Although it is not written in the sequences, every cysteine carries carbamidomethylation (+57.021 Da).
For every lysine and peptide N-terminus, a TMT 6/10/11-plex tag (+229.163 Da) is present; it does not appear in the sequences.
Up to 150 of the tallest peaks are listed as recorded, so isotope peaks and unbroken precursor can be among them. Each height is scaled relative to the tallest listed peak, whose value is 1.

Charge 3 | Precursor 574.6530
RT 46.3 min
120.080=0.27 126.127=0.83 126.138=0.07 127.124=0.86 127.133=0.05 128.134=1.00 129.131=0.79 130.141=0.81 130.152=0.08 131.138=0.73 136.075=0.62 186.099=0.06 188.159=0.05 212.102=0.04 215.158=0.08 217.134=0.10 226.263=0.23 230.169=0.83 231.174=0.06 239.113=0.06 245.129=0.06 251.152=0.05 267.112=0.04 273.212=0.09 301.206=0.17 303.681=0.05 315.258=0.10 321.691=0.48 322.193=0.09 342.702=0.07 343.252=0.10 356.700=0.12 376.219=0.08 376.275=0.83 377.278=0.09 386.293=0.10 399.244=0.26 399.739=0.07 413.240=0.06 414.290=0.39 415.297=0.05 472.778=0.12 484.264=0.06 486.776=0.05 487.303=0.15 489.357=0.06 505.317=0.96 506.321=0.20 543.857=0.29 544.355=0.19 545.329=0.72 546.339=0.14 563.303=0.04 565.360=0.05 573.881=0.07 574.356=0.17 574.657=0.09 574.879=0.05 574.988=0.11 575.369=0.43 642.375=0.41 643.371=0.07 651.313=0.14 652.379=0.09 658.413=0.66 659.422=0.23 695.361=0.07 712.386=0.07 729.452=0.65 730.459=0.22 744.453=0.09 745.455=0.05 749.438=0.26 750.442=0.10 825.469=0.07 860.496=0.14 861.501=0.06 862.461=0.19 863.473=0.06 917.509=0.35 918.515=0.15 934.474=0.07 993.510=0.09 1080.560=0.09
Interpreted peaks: 376.275 is y1+ +K | 505.317 is y2+ +E | 642.375 is y3+ +H | 321.691 is y3++ | 862.461 is y5+ +GY | 301.206 is b1+ +A | 414.290 is b2+ +L | 545.329 is b3+ +M | 658.413 is b4+ +L | 729.452 is b5+ +A | 860.496 is b6+ +M | 917.509 is b7+ +G | 487.303 is y2-H2O+ | 273.212 is a1+ | 386.293 is a2+ | 245.129 is int LM | 136.075 is imm Y | 230.169 is tag ion | 126.127 is tag reporter | 127.124 is tag reporter | 127.133 is tag reporter | 128.134 is tag reporter | 129.131 is tag reporter | 130.141 is tag reporter | 131.138 is tag reporter | 231.174 is tag ion M+1 | 322.193 is y3++ M+1 | 377.278 is y1+ M+1 | 415.297 is b2+ M+1 | 506.321 is y2+ M+1 | 659.422 is b4+ M+1 | 730.459 is b5+ M+1 | 861.501 is b6+ M+1 | 918.515 is b7+ M+1
Proposed peptide: ALMLAMGYHEK (prob. 0.99)
Molecular formula: C72[13C]8H130N16[15N]2O19S2
Calculated monoisotopic mass: 1720.9410 Da
Share of listed intensity explained: 73%
Cleavages seen: 10 of 10
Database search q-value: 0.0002
Protein: NEDD8 ultimate buster 1 (NUB1, Q9Y5A7)
Residues: 232-242
Neutral mass: 1720.937 Da
Stretches of unproven order: none

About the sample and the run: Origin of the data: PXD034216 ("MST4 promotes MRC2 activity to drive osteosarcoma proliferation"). Organism(s): Homo sapiens. Conditions of this sample: strain: SaOS-2; material: osteosarcoma cells; tmt mix: MST4 overexpression and empty vector control, three replicates each. For digestion, trypsin was used. The mass spectrometer used was Orbitrap Fusion, with HCD as the fragmentation method.